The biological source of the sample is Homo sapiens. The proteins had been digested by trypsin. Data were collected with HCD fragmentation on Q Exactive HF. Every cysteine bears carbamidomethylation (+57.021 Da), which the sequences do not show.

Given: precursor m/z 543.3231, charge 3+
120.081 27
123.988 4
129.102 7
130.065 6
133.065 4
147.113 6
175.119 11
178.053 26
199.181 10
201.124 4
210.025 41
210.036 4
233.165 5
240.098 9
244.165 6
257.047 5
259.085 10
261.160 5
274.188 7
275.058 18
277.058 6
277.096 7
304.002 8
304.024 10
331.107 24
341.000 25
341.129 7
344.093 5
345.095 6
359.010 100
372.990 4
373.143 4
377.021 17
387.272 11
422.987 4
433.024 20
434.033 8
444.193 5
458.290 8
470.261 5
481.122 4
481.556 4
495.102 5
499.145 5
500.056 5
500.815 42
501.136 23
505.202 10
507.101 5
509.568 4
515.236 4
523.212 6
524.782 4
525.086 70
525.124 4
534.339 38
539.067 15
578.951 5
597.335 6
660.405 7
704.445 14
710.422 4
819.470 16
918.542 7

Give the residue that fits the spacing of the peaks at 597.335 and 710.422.
The gap is 113.087, which matches leucine or isoleucine (L/I), residue mass 113.084.

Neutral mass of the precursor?
Mass (neutral) 1626.947 Da, computed as (m/z − 1.00728) × 3.

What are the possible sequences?
LIGQQGLVDGLFLVR (firm, 99%)

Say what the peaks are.
m/z 120.081: imm. F
m/z 175.119: y_1
m/z 199.181: a_2
m/z 274.188: y_2
m/z 387.272: y_3
m/z 534.339: y_4
m/z 597.335: b_6
m/z 704.445: y_6
m/z 710.422: b_7
m/z 819.470: y_7
m/z 918.542: y_8